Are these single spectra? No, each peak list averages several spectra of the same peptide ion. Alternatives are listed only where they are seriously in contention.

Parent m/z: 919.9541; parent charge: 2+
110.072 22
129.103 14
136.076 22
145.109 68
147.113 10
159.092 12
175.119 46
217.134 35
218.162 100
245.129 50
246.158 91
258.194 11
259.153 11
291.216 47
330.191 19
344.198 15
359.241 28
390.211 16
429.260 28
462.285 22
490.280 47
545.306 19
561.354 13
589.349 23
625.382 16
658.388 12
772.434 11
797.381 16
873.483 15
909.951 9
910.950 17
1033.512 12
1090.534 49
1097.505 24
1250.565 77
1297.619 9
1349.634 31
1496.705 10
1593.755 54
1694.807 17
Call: (+144.10)-TPFVC(+57.02)GC(+57.02)TNLGEALR
Est. probability: 99%
Chemical formula: C75[13C]3H127N22[15N]O24S2
Calculated monoisotopic mass: 1837.8937 Da
Protein match: Pyridoxal 5'-phosphate synthase subunit Pdx1 (pdx1, C6KT50)
Organism: Plasmodium falciparum
Fragment annotation:
218.162,a1
246.158,b1
1250.565,y11
145.109,whole tag
1593.755,y14
245.129,int PF
1090.534,y10
490.280,b3
175.119,y1
217.134,int PF-CO
1349.634,y12
359.241,y3
589.349,b4
462.285,a3
545.306,y5
910.950,precursor-H2O^2
797.381,y14^2
344.198,int PFV
873.483,y8
561.354,a4
1033.512,y9
658.388,y6
772.434,y7
1496.705,y13

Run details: organism=Plasmodium falciparum. These are HCD spectra.